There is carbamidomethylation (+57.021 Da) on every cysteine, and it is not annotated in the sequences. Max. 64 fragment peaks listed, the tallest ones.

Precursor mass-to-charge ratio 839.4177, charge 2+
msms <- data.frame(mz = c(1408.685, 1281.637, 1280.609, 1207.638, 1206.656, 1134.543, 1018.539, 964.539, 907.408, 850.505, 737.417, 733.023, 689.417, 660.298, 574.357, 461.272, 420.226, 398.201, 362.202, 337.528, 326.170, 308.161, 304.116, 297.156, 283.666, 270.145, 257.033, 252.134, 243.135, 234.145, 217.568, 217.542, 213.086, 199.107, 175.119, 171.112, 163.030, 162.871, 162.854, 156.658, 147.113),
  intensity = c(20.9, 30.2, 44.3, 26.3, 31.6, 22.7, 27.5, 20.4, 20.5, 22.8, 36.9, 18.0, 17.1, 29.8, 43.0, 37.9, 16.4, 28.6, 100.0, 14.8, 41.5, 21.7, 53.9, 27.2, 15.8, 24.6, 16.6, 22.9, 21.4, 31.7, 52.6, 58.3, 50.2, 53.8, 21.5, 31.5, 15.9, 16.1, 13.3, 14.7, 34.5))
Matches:
1. TPAQFDAEELRAAMK (very high, 99%)
PTMs: none; Theoretical neutral mass: 1676.8192 Da; Mass error: +1.0 ppm; Bonds covered: 7 of 14
Marked peaks:
ion	m/z
y1	147.11
a2	171.11
b2	199.11
b3-H2O	252.13
b3	270.15
int(PAQ)	297.16
b4	398.20
y4	420.23
b6	660.30
y6	689.42
y9	1018.54
y12	1408.69
Apparently also in the isolation window: ETLENQNLYLVGASK, charge 2, m/z 839.94; its peaks: y2 234.15, y4 362.20, y5 461.27, y6 574.36, y7 737.42, y8 850.51, y9 964.54

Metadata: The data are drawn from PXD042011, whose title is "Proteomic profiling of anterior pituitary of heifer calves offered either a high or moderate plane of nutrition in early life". Species of origin: Bos taurus. Conditions of this sample: material: anterior pituitary; time: 21 weeks of age. The proteins underwent trypsin digestion. Run on Q Exactive HF, fragmented with HCD.